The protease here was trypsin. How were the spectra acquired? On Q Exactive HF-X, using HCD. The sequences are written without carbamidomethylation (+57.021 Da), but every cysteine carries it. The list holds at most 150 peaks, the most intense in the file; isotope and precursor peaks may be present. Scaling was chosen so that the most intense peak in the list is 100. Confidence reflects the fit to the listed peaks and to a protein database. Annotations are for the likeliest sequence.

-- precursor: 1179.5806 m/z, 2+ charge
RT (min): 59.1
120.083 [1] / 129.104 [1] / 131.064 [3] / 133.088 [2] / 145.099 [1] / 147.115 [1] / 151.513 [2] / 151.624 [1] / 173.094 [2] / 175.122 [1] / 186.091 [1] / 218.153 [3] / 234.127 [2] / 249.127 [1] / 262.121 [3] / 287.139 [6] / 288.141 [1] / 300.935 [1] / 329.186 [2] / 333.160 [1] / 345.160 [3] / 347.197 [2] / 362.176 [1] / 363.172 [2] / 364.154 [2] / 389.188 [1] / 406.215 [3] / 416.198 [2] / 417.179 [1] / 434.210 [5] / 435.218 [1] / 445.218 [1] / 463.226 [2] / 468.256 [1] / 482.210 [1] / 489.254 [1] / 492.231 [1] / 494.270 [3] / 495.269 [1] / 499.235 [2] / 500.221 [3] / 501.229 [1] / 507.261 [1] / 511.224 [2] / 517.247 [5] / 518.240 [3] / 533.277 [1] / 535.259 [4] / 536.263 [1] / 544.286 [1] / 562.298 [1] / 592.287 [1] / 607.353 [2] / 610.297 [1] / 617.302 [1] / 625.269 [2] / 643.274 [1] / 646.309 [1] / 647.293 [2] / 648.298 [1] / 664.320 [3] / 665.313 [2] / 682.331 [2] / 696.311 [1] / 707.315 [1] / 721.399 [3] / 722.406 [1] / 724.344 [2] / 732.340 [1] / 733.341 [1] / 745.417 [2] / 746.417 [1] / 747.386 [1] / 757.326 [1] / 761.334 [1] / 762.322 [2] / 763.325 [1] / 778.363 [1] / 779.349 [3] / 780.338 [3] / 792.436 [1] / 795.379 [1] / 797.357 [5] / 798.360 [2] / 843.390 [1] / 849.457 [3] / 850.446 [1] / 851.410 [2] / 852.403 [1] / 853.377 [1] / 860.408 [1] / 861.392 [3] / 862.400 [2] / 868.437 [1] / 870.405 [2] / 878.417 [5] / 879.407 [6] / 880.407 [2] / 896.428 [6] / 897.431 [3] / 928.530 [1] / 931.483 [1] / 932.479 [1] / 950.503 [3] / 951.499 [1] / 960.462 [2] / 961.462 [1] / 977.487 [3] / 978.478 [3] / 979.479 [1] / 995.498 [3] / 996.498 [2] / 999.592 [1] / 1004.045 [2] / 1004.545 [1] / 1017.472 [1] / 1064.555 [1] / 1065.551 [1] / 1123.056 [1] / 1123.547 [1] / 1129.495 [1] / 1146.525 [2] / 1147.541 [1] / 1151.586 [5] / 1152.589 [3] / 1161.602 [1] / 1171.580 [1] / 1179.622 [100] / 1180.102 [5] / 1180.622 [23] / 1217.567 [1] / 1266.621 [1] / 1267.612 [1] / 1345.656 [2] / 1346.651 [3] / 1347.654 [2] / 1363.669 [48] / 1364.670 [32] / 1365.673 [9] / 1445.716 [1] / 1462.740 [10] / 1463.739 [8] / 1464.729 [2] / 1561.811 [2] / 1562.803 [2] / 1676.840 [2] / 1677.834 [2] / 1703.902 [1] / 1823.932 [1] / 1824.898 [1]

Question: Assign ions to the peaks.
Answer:
y1 +K 147.115
y2 +A 218.153
y3 +E 347.197
y4 +F 494.270
y5 +L 607.353
y6 +N 721.399
y7 +A 792.436
y8 +G 849.457
y9 +T 950.503
y10 +N 1064.555
y11 +S 1151.586
y12 +D 1266.621
y13 +P 1363.669
y14 +V 1462.740
y15 +V 1561.811
y16 +D 1676.840
b2 +TA 173.094
b3 +N 287.139
b4 +F 434.210
b5 +T 535.259
b6 +F 682.331
b7 +D 797.357
b8 +V 896.428
b9 +V 995.498
y1-H2O 129.104
y3-H2O 329.186
y13-H2O 1345.656
y13-NH3 1346.651
y14-NH3 1445.716
b4-H2O 416.198
b4-NH3 417.179
b5-H2O 517.247
b6-H2O 664.320
b7-H2O 779.349
b7-NH3 780.338
b8-H2O 878.417
b8-NH3 879.407
b9-H2O 977.487
b9-NH3 978.478
a2 145.099
a4 406.215
a5 507.261
a8 868.437
AN internal 186.091
NF-CO internal 234.127
FT internal 249.127
NF internal 262.121
ANF internal 333.160
NFT-H2O internal 345.160
FDV internal 362.176
NFT internal 363.172
TFD internal 364.154
TFDV internal 463.226
FTFD internal 511.224
immonium F 120.083
b3 M+1 288.141
y4 M+1 495.269
b5 M+1 536.263
y6 M+1 722.406
b7 M+1 798.360
b8-NH3 M+1 880.407
b8 M+1 897.431
y9 M+1 951.499
b9-NH3 M+1 979.479
b9 M+1 996.498
y10 M+1 1065.551
y11 M+1 1152.589
y13-NH3 M+1 1347.654
y13 M+1 1364.670
y13 M+2 1365.673
y14 M+1 1463.739
y15 M+1 1562.803
y16 M+1 1677.834

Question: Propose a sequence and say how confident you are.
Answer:
1. TANFTFDVVPDSNTGANLFEAK | confident

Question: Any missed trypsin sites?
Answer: None present.

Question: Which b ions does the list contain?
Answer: b2, b3, b4, b5, b6, b7, b8 and b9.

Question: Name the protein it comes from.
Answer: Putative oligopeptide ABC transporter, oligopeptide-binding protein, OppA (BTBSAS_40075, A0A2X0S8U1, Brochothrix thermosphacta), residues 251 to 272 (not unique: other genes encoding it, 1).

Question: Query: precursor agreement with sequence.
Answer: Since the calculated m/z is 1179.5661, the error works out to +12.3 ppm.